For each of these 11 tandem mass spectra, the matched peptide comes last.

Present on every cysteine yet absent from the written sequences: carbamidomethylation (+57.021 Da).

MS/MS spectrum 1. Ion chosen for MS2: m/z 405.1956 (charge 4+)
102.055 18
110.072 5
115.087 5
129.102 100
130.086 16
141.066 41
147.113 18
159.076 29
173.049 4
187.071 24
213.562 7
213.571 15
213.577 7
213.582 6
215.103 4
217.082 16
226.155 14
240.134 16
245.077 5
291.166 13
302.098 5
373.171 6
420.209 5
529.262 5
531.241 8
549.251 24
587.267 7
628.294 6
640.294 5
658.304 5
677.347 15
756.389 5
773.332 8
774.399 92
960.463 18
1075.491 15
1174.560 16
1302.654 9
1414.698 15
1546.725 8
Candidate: ADEKVDGEPKEEGSK - high
PTMs: none; Matched intensity: 78%; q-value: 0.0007; Order not fixed by the main ion series: G7-E8, G13-S14
Identified fragments: 102.055 (imm(E)), 129.102 (y1-H2O), 130.086 (y1-NH3), 147.113 (y1), 159.076 (a2), 187.071 (b2), 215.103 (internal VD), 217.082 (internal DE-CO), 226.155 (internal PK), 245.077 (internal DE), 291.166 (y3), 302.098 (internal DGE), 373.171 (internal DEK), 420.209 (y4), 531.241 (y5-H2O), 549.251 (y5), 628.294 (internal PKEEGS), 640.294 (b6-H2O), 658.304 (b6), 677.347 (y6), 756.389 (y7-H2O), 774.399 (y7), 960.463 (y9), 1075.491 (y10), 1174.560 (y11), 1302.654 (y12), 1546.725 (y14)

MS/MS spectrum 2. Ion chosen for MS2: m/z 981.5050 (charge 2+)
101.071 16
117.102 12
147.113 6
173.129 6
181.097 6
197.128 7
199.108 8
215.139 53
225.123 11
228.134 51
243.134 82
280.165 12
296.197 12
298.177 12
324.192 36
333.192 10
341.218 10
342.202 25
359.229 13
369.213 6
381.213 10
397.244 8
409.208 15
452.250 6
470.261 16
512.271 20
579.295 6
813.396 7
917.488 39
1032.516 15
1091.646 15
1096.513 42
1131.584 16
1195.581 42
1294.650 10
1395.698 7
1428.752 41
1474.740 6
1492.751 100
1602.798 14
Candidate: EIVQPTVVDPASFM(+15.99)VWK - high
PTMs: oxidation on M14; Matched intensity: 89%; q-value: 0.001; Order not fixed by the main ion series: E1-I2, D9-A11, S12-F13, M14-V15
Identified fragments: 101.071 (imm(Q)), 147.113 (y1), 181.097 (internal PT-H2O), 199.108 (internal PT), 215.139 (a2), 225.123 (b2-H2O), 228.134 (internal VQ), 243.134 (b2), 280.165 (internal PTV-H2O), 298.177 (internal PTV), 324.192 (b3-H2O), 333.192 (y2), 341.218 (internal IVQ), 342.202 (b3), 397.244 (internal PTVV), 452.250 (b4-H2O), 470.261 (b4), 512.271 (internal PTVVD), 579.295 (y4), 813.396 (y6), 917.488 (y8-CH4SO), 1032.516 (y9-CH4SO), 1096.513 (y9), 1131.584 (y10-CH4SO), 1195.581 (y10), 1294.650 (y11), 1395.698 (y12), 1428.752 (y13-CH4SO), 1474.740 (y13-H2O), 1492.751 (y13), 1602.798 (y14-H2O)

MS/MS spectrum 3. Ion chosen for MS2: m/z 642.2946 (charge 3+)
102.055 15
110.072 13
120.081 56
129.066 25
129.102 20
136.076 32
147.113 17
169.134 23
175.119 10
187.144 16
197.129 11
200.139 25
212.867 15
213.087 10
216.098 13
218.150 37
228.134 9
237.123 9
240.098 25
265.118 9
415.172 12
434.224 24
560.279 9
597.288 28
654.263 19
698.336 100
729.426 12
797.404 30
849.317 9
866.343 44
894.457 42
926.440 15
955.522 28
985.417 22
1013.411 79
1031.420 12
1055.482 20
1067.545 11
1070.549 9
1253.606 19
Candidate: EQYNHPDFPVTYTDAK - high
PTMs: none; Matched intensity: 76%; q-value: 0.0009; Order not fixed by the main ion series: E1-H5, P6-F8, T13-D14
Identified fragments: 102.055 (a1), 110.072 (imm(H)), 120.081 (imm(F)), 129.102 (y1-H2O), 136.076 (imm(Y)), 147.113 (y1), 169.134 (internal PV-CO), 197.129 (internal PV), 200.139 (y2-H2O), 213.087 (internal PD), 218.150 (y2), 237.123 (internal TY-CO), 240.098 (b2-H2O), 265.118 (internal TY), 415.172 (internal YNH), 434.224 (y4), 597.288 (y5), 654.263 (b5-H2O), 698.336 (y6), 797.404 (y7), 866.343 (b7-H2O), 894.457 (y8), 1013.411 (b8-H2O), 1031.420 (b8), 1253.606 (y11)

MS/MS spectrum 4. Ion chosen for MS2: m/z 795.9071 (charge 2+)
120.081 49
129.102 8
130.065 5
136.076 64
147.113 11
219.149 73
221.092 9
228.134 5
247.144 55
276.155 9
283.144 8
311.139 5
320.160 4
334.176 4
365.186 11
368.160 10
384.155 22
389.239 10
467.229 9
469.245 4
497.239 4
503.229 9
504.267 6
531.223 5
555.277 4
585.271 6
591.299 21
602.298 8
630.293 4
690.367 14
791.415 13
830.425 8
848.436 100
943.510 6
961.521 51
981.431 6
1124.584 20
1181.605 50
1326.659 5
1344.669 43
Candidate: VFYGYLGTVSDLEK - high
PTMs: none; Matched intensity: 93%; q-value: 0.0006; Order not fixed by the main ion series: V1-F2
Identified fragments: 120.081 (imm(F)), 129.102 (y1-H2O), 136.076 (imm(Y)), 147.113 (y1), 219.149 (a2), 221.092 (internal YG), 247.144 (b2), 276.155 (y2), 283.144 (internal FY-CO), 311.139 (internal FY), 334.176 (internal GYL), 368.160 (internal FYG), 384.155 (internal YGY), 389.239 (y3), 467.229 (b4), 497.239 (internal YGYL), 504.267 (y4), 531.223 (internal FYGY), 591.299 (y5), 602.298 (a5), 630.293 (b5), 690.367 (y6), 791.415 (y7), 830.425 (y8-H2O), 848.436 (y8), 943.510 (y9-H2O), 961.521 (y9), 1124.584 (y10), 1181.605 (y11), 1326.659 (y12-H2O), 1344.669 (y12)

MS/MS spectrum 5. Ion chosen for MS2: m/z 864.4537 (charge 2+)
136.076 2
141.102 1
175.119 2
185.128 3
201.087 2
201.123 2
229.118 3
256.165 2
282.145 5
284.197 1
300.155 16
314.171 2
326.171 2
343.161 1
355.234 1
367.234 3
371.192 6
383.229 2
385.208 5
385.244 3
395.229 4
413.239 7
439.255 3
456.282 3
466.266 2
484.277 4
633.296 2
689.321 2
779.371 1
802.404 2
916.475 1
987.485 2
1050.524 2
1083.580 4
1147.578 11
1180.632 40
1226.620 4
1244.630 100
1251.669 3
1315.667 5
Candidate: EVALAPPGTISM(+15.99)LQER - high
PTMs: oxidation on M12; Matched intensity: 89%; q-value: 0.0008; Order not fixed by the main ion series: E1-V2, G8-I10, S11-E15
Identified fragments: 175.119 (y1), 185.128 (internal AL), 201.123 (a2), 229.118 (b2), 256.165 (internal ALA), 282.145 (b3-H2O), 284.197 (internal VAL), 300.155 (b3), 355.234 (internal VALA), 371.192 (internal LQE), 385.244 (a4), 395.229 (b4-H2O), 413.239 (b4), 456.282 (a5), 466.266 (b5-H2O), 484.277 (b5), 779.371 (y6), 1050.524 (y9), 1083.580 (y10-CH4SO), 1147.578 (y10), 1180.632 (y11-CH4SO), 1226.620 (y11-H2O), 1244.630 (y11), 1251.669 (y12-CH4SO), 1315.667 (y12)

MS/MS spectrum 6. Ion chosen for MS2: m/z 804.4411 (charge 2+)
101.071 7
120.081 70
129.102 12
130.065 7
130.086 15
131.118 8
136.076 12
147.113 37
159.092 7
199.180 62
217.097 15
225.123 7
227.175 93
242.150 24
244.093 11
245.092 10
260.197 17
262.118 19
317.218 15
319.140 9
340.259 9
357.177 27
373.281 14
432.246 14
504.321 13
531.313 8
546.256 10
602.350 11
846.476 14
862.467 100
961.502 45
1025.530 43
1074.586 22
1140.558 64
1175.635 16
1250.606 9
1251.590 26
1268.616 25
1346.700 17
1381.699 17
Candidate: LLIQDYPYAVDGLK - high
PTMs: none; Matched intensity: 69%; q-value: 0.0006; Order not fixed by the main ion series: P7-Y8
Identified fragments: 101.071 (imm(Q)), 129.102 (y1-H2O), 130.086 (y1-NH3), 136.076 (imm(Y)), 147.113 (y1), 199.180 (a2), 227.175 (b2), 242.150 (internal IQ), 244.093 (internal QD), 260.197 (y2), 317.218 (y3), 340.259 (b3), 357.177 (internal IQD), 432.246 (y4), 531.313 (y5), 546.256 (internal PYAVD), 602.350 (y6), 862.467 (y8), 1025.530 (y9), 1140.558 (y10), 1250.606 (y11-H2O), 1251.590 (y11-NH3), 1268.616 (y11), 1381.699 (y12)

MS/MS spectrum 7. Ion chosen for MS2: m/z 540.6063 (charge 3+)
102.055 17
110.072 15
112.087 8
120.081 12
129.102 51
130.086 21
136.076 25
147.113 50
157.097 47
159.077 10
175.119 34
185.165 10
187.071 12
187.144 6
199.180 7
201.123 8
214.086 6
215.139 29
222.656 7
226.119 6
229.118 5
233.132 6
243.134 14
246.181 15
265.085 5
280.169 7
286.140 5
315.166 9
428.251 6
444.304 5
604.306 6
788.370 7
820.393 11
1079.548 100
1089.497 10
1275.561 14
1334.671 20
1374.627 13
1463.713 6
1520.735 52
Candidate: VGEGYDRPNEGSLVK - fairly high
PTMs: none; Matched intensity: 56%; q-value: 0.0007; Order not fixed by the main ion series: G4-L13
Identified fragments: 102.055 (imm(E)), 112.087 (imm(R-NH3)), 129.102 (a2), 130.086 (y1-NH3), 136.076 (imm(Y)), 147.113 (y1), 157.097 (b2), 159.077 (internal GE-CO), 187.071 (internal GE), 201.123 (internal SL), 215.139 (y4-NH3²⁺), 246.181 (y2), 286.140 (b3), 1334.671 (y12), 1374.627 (b13), 1463.713 (y13), 1520.735 (y14)

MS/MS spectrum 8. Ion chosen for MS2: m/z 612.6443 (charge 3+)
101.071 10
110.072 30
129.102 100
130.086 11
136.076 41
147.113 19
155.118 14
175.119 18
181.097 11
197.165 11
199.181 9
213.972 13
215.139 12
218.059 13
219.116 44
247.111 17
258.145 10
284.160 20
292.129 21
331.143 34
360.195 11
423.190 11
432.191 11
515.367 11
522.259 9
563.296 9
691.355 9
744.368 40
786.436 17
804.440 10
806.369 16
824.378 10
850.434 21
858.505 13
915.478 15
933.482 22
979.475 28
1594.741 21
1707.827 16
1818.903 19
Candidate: KLYSDHLESLQVM(+15.99)EK - high
PTMs: oxidation on M13; Matched intensity: 51%; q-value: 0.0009; Order not fixed by the main ion series: Y3-H6, S9-Q11, M13-E14
Identified fragments: 101.071 (imm(Q)), 110.072 (imm(H)), 129.102 (y1-H2O), 130.086 (y1-NH3), 136.076 (imm(Y)), 147.113 (y1), 258.145 (y2-H2O), 423.190 (y3), 522.259 (y4), 744.368 (b6), 786.436 (y7-CH4SO), 850.434 (y7), 915.478 (y8-CH4SO), 979.475 (y8), 1594.741 (y13), 1707.827 (y14)

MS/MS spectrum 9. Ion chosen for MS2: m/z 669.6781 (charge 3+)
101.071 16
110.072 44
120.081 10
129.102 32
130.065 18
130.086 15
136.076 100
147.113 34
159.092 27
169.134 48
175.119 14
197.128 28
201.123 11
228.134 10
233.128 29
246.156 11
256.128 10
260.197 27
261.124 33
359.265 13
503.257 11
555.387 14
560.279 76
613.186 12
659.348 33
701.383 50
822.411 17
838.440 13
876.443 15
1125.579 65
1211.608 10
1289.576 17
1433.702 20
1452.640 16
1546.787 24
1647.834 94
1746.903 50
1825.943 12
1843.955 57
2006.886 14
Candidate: YPVTLGNHPDDDQPVVLK - high
PTMs: none; Matched intensity: 68%; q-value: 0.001; Source protein: Uncharacterized protein LOC107824884 isoform X1 (LOC107824884, A0AC58U8K5); Location: 1096-1113; Order not fixed by the main ion series: G6-H8, P9-Q13, P14-V15
Identified fragments: 101.071 (imm(Q)), 110.072 (imm(H)), 129.102 (y1-H2O), 130.086 (y1-NH3), 136.076 (imm(Y)), 147.113 (y1), 169.134 (internal PV-CO), 197.128 (internal PV), 201.123 (internal VT), 233.128 (a2), 260.197 (y2), 261.124 (b2), 359.265 (y3), 555.387 (y5), 1125.579 (y10), 1433.702 (y13), 1452.640 (b13), 1546.787 (y14), 1647.834 (y15), 1746.903 (y16), 1825.943 (y17-H2O), 1843.955 (y17)

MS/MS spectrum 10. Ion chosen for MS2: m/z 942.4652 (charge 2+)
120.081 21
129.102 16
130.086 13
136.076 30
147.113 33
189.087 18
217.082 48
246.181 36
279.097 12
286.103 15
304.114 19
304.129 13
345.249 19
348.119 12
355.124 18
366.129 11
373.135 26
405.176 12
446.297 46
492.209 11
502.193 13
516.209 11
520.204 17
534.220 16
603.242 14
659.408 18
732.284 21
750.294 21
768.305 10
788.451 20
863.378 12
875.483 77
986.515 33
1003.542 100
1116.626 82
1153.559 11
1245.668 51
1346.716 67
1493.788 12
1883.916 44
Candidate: SESSFTEIQSENVTVVK - high
PTMs: none; Matched intensity: 81%; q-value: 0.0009; Order not fixed by the main ion series: S1-E2, N12-V13
Identified fragments: 120.081 (imm(F)), 129.102 (y1-H2O), 130.086 (y1-NH3), 147.113 (y1), 189.087 (a2), 217.082 (b2), 246.181 (y2), 286.103 (b3-H2O), 304.114 (b3), 345.249 (y3), 373.135 (b4-H2O), 446.297 (y4), 520.204 (b5-H2O), 659.408 (y6), 750.294 (b7-H2O), 768.305 (b7), 788.451 (y7), 863.378 (b8-H2O), 875.483 (y8), 986.515 (y9-NH3), 1003.542 (y9), 1116.626 (y10), 1245.668 (y11), 1346.716 (y12), 1493.788 (y13), 1883.916 (parent)

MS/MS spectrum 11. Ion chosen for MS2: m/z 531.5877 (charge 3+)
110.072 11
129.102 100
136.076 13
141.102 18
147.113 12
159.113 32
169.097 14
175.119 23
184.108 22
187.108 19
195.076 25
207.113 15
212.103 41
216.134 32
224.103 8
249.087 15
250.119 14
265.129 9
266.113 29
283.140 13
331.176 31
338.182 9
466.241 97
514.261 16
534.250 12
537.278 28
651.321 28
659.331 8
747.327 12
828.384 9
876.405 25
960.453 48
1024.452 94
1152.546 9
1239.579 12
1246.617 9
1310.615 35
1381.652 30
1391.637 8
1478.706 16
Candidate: NPAASKPEM(+15.99)NAGAYR - high
PTMs: oxidation on M9; Matched intensity: 65%; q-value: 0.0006; Source protein: Mediator of RNA polymerase II transcription subunit 8 (LOC104224245, A0A1U7WAA0); Location: 549-563; Order not fixed by the main ion series: P7-M9, G12-A13
Identified fragments: 136.076 (imm(Y)), 141.102 (internal PA-CO), 169.097 (internal PA), 175.119 (y1), 184.108 (a2), 195.076 (b2-NH3), 212.103 (b2), 216.134 (internal SK), 265.129 (b3-H2O), 266.113 (b3-NH3), 283.140 (b3), 338.182 (y2), 466.241 (y4), 537.278 (y5), 651.321 (y6), 960.453 (y9-CH4SO), 1024.452 (y9), 1152.546 (y10), 1239.579 (y11), 1246.617 (y12-CH4SO), 1310.615 (y12), 1381.652 (y13), 1478.706 (y14)

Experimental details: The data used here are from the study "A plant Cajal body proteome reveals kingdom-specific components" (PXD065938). Source organism: Nicotiana benthamiana. Digestion enzyme: trypsin. The peak lists were processed by MaxQuant, which moves fragments of known charge to their 1+ m/z.